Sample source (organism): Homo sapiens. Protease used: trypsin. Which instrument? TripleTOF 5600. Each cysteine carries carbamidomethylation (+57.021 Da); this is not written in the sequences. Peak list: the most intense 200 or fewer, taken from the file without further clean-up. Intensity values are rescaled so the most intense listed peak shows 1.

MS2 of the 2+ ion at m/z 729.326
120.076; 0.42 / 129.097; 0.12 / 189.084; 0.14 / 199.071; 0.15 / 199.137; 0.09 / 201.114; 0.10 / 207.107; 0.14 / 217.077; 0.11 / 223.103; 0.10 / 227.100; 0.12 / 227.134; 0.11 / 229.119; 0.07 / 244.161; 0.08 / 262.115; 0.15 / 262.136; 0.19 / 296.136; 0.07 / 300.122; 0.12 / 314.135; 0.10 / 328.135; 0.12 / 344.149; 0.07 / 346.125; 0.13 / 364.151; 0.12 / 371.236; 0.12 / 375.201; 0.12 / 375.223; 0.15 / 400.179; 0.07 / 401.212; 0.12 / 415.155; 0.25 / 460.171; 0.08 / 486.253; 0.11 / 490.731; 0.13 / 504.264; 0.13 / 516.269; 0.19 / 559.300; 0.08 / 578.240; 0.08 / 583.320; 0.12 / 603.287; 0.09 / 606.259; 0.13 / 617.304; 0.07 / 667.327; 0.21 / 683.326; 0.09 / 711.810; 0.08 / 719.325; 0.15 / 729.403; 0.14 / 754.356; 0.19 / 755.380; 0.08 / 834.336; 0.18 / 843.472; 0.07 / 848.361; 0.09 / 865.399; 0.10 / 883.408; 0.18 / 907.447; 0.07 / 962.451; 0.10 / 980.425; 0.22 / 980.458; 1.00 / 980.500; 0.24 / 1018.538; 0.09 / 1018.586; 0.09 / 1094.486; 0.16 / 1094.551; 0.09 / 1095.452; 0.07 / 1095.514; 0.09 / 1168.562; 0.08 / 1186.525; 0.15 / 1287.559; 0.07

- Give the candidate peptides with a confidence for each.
  ESFNPESYELDK (0.90)

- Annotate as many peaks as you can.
  189.084 (a2+), 199.071 (b2-H2O+), 217.077 (b2+), 262.136 (y2+), 314.135 (PES internal), 364.151 (b3+), 375.223 (y3+), 486.253 (y4-H2O+), 490.731 (y8++), 504.264 (y4+), 667.327 (y5+), 719.325 (PESYEL internal), 754.356 (y6+), 865.399 (y7-H2O+), 883.408 (y7+), 962.451 (y8-H2O+), 980.458 (y8+), 1094.486 (y9+)

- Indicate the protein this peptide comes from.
  Selenide, water dikinase 1 (SEPHS1, P49903), residues 5 to 16.

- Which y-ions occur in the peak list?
  y2, y3, y4, y5, y6, y7, y8 and y9.

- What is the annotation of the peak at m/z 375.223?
  The signal at m/z 375.223 is annotated y3+: the last 3 residues (LDK), charge 1+.